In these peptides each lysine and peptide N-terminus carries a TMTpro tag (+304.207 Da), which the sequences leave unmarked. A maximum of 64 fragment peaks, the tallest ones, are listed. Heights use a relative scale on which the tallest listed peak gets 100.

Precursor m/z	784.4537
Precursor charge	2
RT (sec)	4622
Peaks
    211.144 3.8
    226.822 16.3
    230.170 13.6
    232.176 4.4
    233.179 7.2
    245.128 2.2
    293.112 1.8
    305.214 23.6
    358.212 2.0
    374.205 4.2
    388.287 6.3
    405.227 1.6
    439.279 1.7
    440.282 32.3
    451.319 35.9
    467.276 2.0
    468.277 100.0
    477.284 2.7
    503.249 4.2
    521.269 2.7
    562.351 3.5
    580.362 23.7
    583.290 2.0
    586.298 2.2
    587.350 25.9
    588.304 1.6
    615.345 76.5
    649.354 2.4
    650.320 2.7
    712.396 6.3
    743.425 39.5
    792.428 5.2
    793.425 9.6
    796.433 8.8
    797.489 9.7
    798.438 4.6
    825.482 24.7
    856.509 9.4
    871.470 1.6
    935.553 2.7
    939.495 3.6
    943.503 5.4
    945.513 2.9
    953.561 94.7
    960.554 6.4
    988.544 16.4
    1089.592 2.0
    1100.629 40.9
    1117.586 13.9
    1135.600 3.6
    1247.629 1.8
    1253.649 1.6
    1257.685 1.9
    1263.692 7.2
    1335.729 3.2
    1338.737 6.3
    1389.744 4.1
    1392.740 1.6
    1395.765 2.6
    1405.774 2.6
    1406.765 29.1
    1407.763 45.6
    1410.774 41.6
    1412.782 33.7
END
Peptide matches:
1. YFPLYEK | confident
Modified residues: only the fixed ones
Elemental formula: C65[13C]14H116N10[15N]4O18
Calculated monoisotopic mass: 1566.8943 Da
Cleavages seen: 6 of 6
Source protein: Fumarate hydratase class I (fumB, Q6ML67)
Taxon: Bdellovibrio bacteriovorus
Observed mass: 1566.893 Da
Residues the ladder does not order: none
Ions assigned:
211.144: internal-PL
245.128: internal-FP
293.112: internal-YE
305.214: tag ion
358.212: internal-FPL
374.205: internal-PLY
440.282: a(1)
451.319: y(1)
468.277: b(1)
477.284: y(5)++
503.249: internal-PLYE
562.351: y(2)-H2O
580.362: y(2)
587.350: a(2)
615.345: b(2)
712.396: b(3)
743.425: y(3)
797.489: a(4)
825.482: b(4)
856.509: y(4)
935.553: y(5)-H2O
953.561: y(5)
960.554: a(5)
988.544: b(5)
1089.592: a(6)
1100.629: y(6)
1117.586: b(6)

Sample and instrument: Sample organism: Bdellovibrio bacteriovorus HD100. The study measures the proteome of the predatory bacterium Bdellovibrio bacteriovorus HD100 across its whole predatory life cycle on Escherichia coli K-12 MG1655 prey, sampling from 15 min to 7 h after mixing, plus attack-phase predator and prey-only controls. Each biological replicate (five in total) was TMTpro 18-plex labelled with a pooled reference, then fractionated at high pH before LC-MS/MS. Sample details: strain: HD100 and K-12 MG1655; material: cell pellet; genotype: wild type; medium: Ca/HEPES buffer. Protease for the digest: trypsin. Source instrument: Orbitrap Fusion Lumos.